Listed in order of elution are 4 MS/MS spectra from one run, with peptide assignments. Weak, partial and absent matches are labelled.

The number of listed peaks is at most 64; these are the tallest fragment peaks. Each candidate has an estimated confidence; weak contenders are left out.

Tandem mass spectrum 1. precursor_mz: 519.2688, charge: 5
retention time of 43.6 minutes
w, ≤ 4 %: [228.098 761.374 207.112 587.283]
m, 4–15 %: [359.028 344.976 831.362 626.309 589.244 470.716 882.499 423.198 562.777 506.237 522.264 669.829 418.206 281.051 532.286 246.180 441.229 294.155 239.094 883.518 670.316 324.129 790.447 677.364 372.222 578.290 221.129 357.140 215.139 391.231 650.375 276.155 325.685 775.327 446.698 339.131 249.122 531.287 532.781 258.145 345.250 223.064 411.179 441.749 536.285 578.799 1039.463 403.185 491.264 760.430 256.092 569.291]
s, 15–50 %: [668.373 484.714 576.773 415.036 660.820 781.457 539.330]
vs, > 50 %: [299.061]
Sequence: FSTHESAAHAIVSVN[+0.9840]GTTIEGHVVK
Confidence: 85%
Competing matches: anything else (prob. 15%)
Peaks accounted for: a2 = 207.11 | y2 = 246.18 | internal GHV = 294.16 | internal EGH = 324.13 | y6-H2O²⁺ = 325.69 | y3 = 345.25 | y7²⁺ = 391.23 | internal EGHV = 423.20 | b9²⁺ = 484.71 | y5 = 539.33 | b11²⁺ = 576.77 | b12²⁺ = 626.31 | b13-H2O²⁺ = 660.82 | y6 = 668.37 | b13²⁺ = 669.83 | y7 = 781.46 | b8 = 831.36 | y8 = 882.50 | b10 = 1039.46

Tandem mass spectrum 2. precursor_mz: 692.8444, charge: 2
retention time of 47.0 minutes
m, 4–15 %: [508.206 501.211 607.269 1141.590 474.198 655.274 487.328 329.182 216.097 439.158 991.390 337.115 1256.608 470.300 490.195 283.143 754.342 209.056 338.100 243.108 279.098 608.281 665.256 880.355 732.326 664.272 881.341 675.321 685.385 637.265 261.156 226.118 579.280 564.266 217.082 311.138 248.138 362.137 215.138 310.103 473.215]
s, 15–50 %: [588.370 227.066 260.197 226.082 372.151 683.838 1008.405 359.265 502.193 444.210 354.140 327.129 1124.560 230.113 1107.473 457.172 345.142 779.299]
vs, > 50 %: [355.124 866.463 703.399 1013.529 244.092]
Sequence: QN[+0.9840]QFYDTQVIK
Confidence: 98%
Peaks accounted for: a2 = 216.10 | internal DT = 217.08 | b2-H2O = 226.08 | b2-NH3 = 227.07 | internal TQ = 230.11 | b2 = 244.09 | y2 = 260.20 | internal YD = 279.10 | internal FY-CO = 283.14 | internal FY = 311.14 | internal DTQ-H2O = 327.13 | internal TQV = 329.18 | internal DTQ = 345.14 | b3-H2O = 354.14 | b3-NH3 = 355.12 | y3 = 359.27 | b3 = 372.15 | internal DTQV = 444.21 | y4-NH3 = 470.30 | y4 = 487.33 | b4-H2O = 501.21 | b4-NH3 = 502.19 | internal YDTQ = 508.21 | y5 = 588.37 | b5-H2O = 664.27 | b5-NH3 = 665.26 | p-H2O²⁺ = 683.84 | y6-H2O = 685.39 | y6 = 703.40 | b6-H2O = 779.30 | y7 = 866.46 | b8-H2O = 1008.41 | y8 = 1013.53 | b9-H2O = 1107.47 | y9-NH3 = 1124.56 | y9 = 1141.59 | y10 = 1256.61

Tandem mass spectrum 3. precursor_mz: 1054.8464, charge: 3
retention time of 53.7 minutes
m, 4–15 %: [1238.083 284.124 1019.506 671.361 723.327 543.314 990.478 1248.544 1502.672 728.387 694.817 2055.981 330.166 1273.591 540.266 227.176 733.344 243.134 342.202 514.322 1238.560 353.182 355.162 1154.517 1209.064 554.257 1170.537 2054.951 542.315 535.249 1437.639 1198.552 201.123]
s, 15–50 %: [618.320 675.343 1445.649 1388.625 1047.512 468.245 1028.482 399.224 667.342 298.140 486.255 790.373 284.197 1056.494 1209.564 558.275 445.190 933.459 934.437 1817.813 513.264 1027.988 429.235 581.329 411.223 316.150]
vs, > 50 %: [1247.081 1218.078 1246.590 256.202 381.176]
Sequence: LLDSLEPPGEPGPSTNIPE[+57.0215]NDTVDGREEK
Confidence: 5%
Competing matches: LLDSLEPPGEPGPSTNIPENDTVDGREE[+57.0215]K (prob. 5%); LLDSLEPPGEPGPSTNIPEND[+57.0215]TVDGREEK (prob. 5%); LLDSLEPPGEPGPSTNIPENDTVDGRE[+57.0215]EK (prob. 5%); anything else (prob. 80%)
Peaks accounted for (first sequence): b2 = 227.18 | internal PGE = 284.12 | internal LDS-H2O = 298.14 | internal LDS = 316.15 | internal SLE = 330.17 | b3 = 342.20 | internal EPPG = 381.18 | b4-H2O = 411.22 | b4 = 429.24 | internal DSLE = 445.19 | internal PSTNI = 513.26 | a5 = 514.32 | internal PPGEPG = 535.25 | b5 = 542.32 | internal PGPSTN = 554.26 | y5 = 618.32 | b6 = 671.36 | y12²⁺ = 723.33 | y6 = 733.34 | y8 = 933.46 | y19²⁺ = 1056.49 | y23²⁺ = 1246.59 | y23²⁺ 13C = 1247.08 | y12 = 1445.65

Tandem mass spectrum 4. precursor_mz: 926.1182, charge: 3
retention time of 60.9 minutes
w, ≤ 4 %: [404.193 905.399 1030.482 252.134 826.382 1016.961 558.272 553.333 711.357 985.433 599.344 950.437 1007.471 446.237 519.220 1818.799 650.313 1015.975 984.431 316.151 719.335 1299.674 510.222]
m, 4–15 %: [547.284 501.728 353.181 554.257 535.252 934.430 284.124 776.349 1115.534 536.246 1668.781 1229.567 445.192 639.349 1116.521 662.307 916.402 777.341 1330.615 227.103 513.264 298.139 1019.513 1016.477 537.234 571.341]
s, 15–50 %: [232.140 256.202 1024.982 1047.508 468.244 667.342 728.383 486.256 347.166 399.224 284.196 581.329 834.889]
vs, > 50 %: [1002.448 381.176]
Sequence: [+57.0215]-LLDSLEPPGEPGPSTNIPENDTVDGR
Confidence: 75%
Competing matches: anything else (prob. 25%)
Peaks accounted for: internal EP = 227.10 | y2 = 232.14 | internal PPG = 252.13 | a2 = 256.20 | internal PGE = 284.12 | b2 = 284.20 | internal LDS-H2O = 298.14 | internal LDS = 316.15 | y3 = 347.17 | internal EPPG = 381.18 | b3 = 399.22 | internal DSLE = 445.19 | y4 = 446.24 | b4-H2O = 468.24 | b4 = 486.26 | y9²⁺ = 501.73 | internal PSTNI = 513.26 | internal PPGEPG = 535.25 | y5 = 547.28 | internal PGPSTN = 554.26 | y10²⁺ = 558.27 | a5 = 571.34 | b5-H2O = 581.33 | b5 = 599.34 | y6 = 662.31 | b6 = 728.38 | y7 = 776.35 | y16-NH3²⁺ = 826.38 | y16²⁺ = 834.89 | y8 = 905.40 | y9-H2O = 984.43 | y9-NH3 = 985.43 | y9 = 1002.45 | y20-H2O²⁺ = 1015.98 | y20-NH3²⁺ = 1016.48 | y20²⁺ = 1024.98 | y10 = 1115.53 | y11 = 1229.57 | y12 = 1330.62 | y16 = 1668.78

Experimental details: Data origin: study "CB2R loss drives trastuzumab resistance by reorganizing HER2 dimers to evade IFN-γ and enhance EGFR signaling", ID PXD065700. The biological source of the sample is Homo sapiens. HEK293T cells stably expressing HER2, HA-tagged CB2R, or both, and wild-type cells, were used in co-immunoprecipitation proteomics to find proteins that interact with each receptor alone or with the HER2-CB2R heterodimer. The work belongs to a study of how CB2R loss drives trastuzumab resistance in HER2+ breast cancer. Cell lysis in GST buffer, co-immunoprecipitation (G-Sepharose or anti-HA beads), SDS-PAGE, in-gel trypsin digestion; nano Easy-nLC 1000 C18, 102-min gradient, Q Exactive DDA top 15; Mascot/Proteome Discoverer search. Experimental condition: strain: HEK293T; material: cells; genotype: wild type. The protease used was trypsin. The spectra come from Q Exactive, and fragmentation was by HCD.